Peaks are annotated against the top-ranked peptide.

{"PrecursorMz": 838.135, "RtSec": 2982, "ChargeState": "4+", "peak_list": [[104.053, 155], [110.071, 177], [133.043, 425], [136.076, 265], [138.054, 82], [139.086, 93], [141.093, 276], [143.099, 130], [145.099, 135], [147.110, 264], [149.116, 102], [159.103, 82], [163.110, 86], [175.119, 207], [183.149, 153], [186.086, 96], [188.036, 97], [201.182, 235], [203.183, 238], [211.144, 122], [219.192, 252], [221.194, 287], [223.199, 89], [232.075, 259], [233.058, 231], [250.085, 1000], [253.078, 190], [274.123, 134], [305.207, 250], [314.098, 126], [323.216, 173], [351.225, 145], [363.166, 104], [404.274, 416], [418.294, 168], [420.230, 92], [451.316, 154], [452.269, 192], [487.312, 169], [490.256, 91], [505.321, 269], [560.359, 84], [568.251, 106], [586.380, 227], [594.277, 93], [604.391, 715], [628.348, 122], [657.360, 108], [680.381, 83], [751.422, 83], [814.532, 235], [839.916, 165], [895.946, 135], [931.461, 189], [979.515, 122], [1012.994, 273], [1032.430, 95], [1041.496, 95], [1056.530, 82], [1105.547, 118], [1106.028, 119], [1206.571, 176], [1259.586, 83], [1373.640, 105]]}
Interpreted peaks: 250.085 = y2, 363.166 = y3, 404.274 = b1, 505.321 = b2, 604.391 = b3, 814.532 = b5, 895.946 = b13²⁺, 931.461 = b14²⁺, 1012.994 = b15²⁺, 1041.496 = b16²⁺, 1105.547 = b17²⁺, 1206.571 = b19²⁺, 232.075 = y2-H2O, 487.312 = b2-H2O, 586.380 = b3-H2O, 104.053 = Imm-M, 133.043 = Imm-C(cam), 136.076 = Imm-Y
Top candidate: [iTRAQ8plex]-VTVPIVSDDEC[Carbamidomethyl]RDAYGQSDIEDSMIC[Carbamidomethyl]A, fairly confident, 90%
PTMs: an iTRAQ 8-plex tag on the N-terminus, carbamidomethylation on C11 and carbamidomethylation on C26 | Elemental formula: C131[13C]7H221N36[15N]O53S3 | Share of listed intensity explained: 44% | Bonds covered: 12 of 26 | Observed mass: 3348.511 Da | Peptide ends: one end was not made by the enzyme | Order not shown by the fragments: P4-I5, V6-D13, S18-D19, I20-M24, C26-A27

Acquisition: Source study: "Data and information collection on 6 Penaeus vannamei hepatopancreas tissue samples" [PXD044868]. Sample from Penaeus vannamei. Experimental condition: material: hepatopancreas; treatment: white spot syndrome virus infection; time: 12 h post infection. Protease: trypsin. Spectra were acquired on Q Exactive HF.